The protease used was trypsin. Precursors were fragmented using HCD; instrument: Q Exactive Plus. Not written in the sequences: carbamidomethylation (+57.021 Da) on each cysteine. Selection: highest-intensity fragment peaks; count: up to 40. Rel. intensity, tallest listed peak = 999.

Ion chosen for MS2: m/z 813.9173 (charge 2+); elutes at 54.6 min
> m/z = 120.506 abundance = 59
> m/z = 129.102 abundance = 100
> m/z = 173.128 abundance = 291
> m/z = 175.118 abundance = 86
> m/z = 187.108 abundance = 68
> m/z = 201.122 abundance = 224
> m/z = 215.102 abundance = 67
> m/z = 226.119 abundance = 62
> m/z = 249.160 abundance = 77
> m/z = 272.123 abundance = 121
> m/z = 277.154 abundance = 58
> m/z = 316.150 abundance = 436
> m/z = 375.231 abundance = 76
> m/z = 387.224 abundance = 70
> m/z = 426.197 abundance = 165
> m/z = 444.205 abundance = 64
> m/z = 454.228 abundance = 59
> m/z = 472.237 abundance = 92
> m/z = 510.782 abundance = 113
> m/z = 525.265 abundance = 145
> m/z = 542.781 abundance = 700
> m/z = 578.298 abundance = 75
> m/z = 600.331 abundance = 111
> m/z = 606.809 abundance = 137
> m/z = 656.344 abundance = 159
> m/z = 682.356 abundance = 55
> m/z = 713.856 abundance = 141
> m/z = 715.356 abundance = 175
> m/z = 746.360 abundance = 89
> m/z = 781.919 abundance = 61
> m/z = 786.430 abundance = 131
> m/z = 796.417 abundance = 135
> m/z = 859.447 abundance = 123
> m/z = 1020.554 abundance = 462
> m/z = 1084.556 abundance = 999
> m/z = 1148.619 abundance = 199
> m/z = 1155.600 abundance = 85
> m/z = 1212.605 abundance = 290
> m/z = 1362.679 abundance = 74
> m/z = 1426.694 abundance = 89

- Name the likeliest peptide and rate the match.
  TVDVGAPQLSM(ox)HSIR
How sure: 99%

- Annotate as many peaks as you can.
  a2 (173.128), y1 (175.118), VD-CO internal (187.108), b2 (201.122), VD internal (215.102), PQ internal (226.119), DVG internal (272.123), b3 (316.150), y3 (375.231), b5-H2O (454.228), b5 (472.237), y9-CH4SO++ (510.782), b6-H2O (525.265), y9++ (542.781), y10++ (578.298), y11++ (606.809), y12++ (656.344), y6-CH4SO (682.356), y13++ (713.856), y6 (746.360), p-CH4SO++ (781.919), y7 (859.447), y9-CH4SO (1020.554), y9 (1084.556), y11-CH4SO (1148.619), y10 (1155.600), y11 (1212.605), y13 (1426.694)

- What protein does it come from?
  Aspartyl aminopeptidase (AXG93_1712s1670, A0A176VZ18), residues 571 to 585.

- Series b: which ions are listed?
  b2, b3 and b5.

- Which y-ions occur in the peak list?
  y1, y3, y6, y7, y9, y10, y11, y12 and y13.